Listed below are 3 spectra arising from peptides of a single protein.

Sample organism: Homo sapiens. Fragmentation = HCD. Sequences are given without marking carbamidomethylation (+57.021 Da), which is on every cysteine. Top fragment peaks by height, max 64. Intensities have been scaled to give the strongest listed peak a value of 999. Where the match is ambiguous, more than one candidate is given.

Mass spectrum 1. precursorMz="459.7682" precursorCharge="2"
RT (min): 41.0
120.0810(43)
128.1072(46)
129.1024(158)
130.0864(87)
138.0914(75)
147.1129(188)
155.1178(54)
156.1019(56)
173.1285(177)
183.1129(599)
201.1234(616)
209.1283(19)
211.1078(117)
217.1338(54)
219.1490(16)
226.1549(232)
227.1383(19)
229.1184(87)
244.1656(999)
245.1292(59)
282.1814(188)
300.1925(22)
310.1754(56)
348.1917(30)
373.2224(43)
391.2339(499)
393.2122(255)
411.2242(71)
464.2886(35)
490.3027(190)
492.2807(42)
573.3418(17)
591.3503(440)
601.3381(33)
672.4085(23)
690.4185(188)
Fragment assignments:
147.1129 → y1
244.1656 → y2
391.2339 → y3
490.3027 → y4
591.3503 → y5
690.4185 → y6
229.1184 → b2
129.1024 → y1-H2O
130.0864 → y1-NH3
226.1549 → y2-H2O
227.1383 → y2-NH3
373.2224 → y3-H2O
573.3418 → y5-H2O
672.4085 → y6-H2O
211.1078 → b2-H2O
310.1754 → b3-H2O
411.2242 → b4-H2O
201.1234 → a2
300.1925 → a3
217.1338 → internal FP-CO
245.1292 → internal FP
348.1917 → internal TVF
120.0810 → imm. F
Rank 1: EVVTVFPK, 99%

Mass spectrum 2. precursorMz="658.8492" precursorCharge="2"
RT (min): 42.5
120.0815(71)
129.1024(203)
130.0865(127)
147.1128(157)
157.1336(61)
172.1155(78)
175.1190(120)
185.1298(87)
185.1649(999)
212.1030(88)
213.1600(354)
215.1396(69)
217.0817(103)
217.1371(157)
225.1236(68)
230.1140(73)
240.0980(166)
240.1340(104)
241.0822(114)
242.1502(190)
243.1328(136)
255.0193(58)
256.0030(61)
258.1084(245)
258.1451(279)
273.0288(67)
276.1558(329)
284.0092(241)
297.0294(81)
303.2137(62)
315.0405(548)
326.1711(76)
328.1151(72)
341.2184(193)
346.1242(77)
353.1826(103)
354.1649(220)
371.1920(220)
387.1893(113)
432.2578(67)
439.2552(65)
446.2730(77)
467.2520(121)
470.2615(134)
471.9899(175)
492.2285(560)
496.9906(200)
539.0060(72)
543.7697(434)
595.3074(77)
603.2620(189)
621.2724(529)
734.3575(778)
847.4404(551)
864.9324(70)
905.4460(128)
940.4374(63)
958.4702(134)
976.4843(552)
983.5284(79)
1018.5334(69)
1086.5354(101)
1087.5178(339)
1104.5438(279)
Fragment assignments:
147.1128 → y1
276.1558 → y2
492.2285 → y4
621.2724 → y5
734.3575 → y6
847.4404 → y7
976.4843 → y8
1104.5438 → y9
213.1600 → b2
341.2184 → b3
470.2615 → b4
129.1024 → y1-H2O
130.0865 → y1-NH3
258.1451 → y2-H2O
387.1893 → y3-H2O
603.2620 → y5-H2O
958.4702 → y8-H2O
1086.5354 → y9-H2O
1087.5178 → y9-NH3
543.7697 → y9-H2O++
185.1649 → a2
215.1396 → internal EI-CO
217.0817 → internal ES
225.1236 → internal EI-H2O
230.1140 → internal QE-CO
240.0980 → internal QE-H2O
242.1502 → internal LQ
243.1328 → internal EI
258.1084 → internal QE
328.1151 → internal ESE-H2O
346.1242 → internal ESE
353.1826 → internal LQE-H2O
371.1920 → internal LQE
Rank 1: VLQEILESEEK, 99%

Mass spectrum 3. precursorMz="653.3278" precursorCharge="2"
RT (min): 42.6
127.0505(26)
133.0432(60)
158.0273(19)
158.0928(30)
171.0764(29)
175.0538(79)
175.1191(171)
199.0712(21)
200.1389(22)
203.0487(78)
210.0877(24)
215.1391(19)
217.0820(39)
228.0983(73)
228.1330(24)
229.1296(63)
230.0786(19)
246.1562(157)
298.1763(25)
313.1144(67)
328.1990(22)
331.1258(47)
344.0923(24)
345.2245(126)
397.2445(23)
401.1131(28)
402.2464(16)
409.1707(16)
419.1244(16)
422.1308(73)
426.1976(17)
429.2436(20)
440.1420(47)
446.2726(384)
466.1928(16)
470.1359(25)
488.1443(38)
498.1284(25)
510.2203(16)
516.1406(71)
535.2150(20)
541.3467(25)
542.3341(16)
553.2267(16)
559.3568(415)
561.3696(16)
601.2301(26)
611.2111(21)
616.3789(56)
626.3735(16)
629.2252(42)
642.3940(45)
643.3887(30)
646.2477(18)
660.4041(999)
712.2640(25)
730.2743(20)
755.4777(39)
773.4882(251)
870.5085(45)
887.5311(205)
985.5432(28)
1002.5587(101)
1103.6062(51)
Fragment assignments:
175.1191 → y1
246.1562 → y2
345.2245 → y3
446.2726 → y4
559.3568 → y5
660.4041 → y6
773.4882 → y7
887.5311 → y8
1002.5587 → y9
1103.6062 → y10
203.0487 → b1
419.1244 → b3
646.2477 → b5
158.0928 → y1-NH3
229.1296 → y2-NH3
328.1990 → y3-NH3
429.2436 → y4-NH3
541.3467 → y5-H2O
542.3341 → y5-NH3
642.3940 → y6-H2O
755.4777 → y7-H2O
870.5085 → y8-NH3
401.1131 → b3-H2O
516.1406 → b4-NH3
629.2252 → b5-NH3
730.2743 → b6-NH3
175.0538 → a1
199.0712 → internal TD-H2O
200.1389 → internal NL-CO
215.1391 → internal LT
217.0820 → internal TD
228.1330 → internal NL
230.0786 → internal DN
313.1144 → internal TDN-H2O
331.1258 → internal TDN
133.0432 → imm. C(cam)
Rank 1: [+42.0106]-CTDNLTLTVAR, 99%

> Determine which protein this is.
PDZ and LIM domain protein 1 (PDLIM1, O00151).

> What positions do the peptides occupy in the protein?
CTDNLTLTVAR (73-83), VLQEILESEEK (218-228), EVVTVFPK (322-329).

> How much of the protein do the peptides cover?
A total of 30 of 329 residues (9%).